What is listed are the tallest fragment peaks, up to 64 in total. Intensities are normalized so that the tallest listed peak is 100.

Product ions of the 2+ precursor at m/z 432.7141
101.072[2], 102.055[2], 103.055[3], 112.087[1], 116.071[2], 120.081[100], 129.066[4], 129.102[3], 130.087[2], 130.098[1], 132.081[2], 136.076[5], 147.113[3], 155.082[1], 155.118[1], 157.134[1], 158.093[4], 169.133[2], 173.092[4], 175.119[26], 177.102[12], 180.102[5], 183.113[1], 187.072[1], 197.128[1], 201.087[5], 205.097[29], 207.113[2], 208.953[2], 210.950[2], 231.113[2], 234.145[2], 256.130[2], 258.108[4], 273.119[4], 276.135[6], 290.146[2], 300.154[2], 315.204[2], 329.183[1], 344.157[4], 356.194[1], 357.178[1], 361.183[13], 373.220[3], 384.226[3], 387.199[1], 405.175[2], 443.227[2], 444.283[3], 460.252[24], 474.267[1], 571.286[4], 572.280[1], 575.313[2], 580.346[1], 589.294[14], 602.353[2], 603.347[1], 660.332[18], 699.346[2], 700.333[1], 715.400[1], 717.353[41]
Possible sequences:
1. FGAEVADR (confidence 99%)
PTMs: none | Monoisotopic mass: 863.4137 Da | Intensity explained: 83% | Backbone bonds with an ion: 7 of 7 | Observed mass: 863.414 Da
Identified fragments: int(GA-CO) (101.072); imm. E (102.055); imm. R-NH3 (112.087); imm. F (120.081); int(GA) (129.066); y1-NH3 (158.093); int(AE-CO) (173.092); y1 (175.119); a2 (177.102); int(AD) (187.072); int(AE) (201.087); b2 (205.097); int(GAE) (258.108); y2-NH3 (273.119); b3 (276.135); y2 (290.146); int(AEV) (300.154); y3-NH3 (344.157); int(GAEV) (357.178); y3 (361.183); b4 (405.175); y4-NH3 (443.227); y4 (460.252); y5-H2O (571.286); y5 (589.294); y6 (660.332); y7-H2O (699.346); y7-NH3 (700.333); y7 (717.353)

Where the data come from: Organism(s): Drosophila melanogaster. The protease here was trypsin. The measurements used Q Exactive as the mass spectrometer and HCD for fragmentation.